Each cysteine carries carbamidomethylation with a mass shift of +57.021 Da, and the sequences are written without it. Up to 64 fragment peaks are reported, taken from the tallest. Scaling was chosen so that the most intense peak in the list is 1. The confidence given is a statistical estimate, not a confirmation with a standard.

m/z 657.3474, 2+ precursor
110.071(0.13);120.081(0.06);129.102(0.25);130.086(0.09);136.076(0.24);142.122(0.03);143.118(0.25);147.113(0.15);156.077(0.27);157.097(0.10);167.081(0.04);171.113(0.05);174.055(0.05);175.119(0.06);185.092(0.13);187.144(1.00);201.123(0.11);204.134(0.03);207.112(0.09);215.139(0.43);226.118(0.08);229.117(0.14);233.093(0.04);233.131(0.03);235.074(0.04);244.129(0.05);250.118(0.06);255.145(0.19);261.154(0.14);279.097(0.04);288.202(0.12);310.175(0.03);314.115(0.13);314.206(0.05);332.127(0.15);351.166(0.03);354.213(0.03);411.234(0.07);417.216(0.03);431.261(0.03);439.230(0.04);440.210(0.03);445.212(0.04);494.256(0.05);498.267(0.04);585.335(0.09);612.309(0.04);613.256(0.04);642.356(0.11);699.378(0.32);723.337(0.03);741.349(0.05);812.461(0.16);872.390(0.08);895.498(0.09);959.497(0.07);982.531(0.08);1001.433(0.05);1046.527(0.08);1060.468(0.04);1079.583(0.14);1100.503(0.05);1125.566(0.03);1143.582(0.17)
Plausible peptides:
* GLPSM[Oxidation]LGGPGGLNK (confidence 0.99)
Modified residues: oxidation on M5 | Molecular formula: C56H96N16O18S | Calculated mass: 1312.6809 Da | Intensity explained: 39% | Measured neutral mass: 1312.680 Da | Residues the ladder does not order: G1-L2, P9-G10, G11-L12
Peak labels:
129.102: y1-H2O
130.086: y1-NH3
143.118: a2
147.113: y1
171.113: b2
244.129: y2-NH3
261.154: y2
314.115: internal PSM[Oxidation]-H2O
332.127: internal PSM[Oxidation]
431.261: y4
439.230: internal PGGLN
445.212: internal LPSM[Oxidation]
585.335: y6
642.356: y7
699.378: y8
812.461: y9
895.498: y10-CH4SO
959.497: y10
982.531: y11-CH4SO
1046.527: y11
1079.583: y12-CH4SO
1125.566: y12-H2O
1143.582: y12

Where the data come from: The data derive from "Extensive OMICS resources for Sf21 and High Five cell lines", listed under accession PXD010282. The study's record names Spodoptera frugiperda and Trichoplusia ni. Conditions of this sample: strain: Sf21; material: cells; extract: tryptic peptides, high pH reversed-phase prefractionated; method: MaxQuant Andromeda peak list, HCD FTMS. The protease here was trypsin. Fragment peaks have been charge-reduced to 1+ wherever their charge could be determined.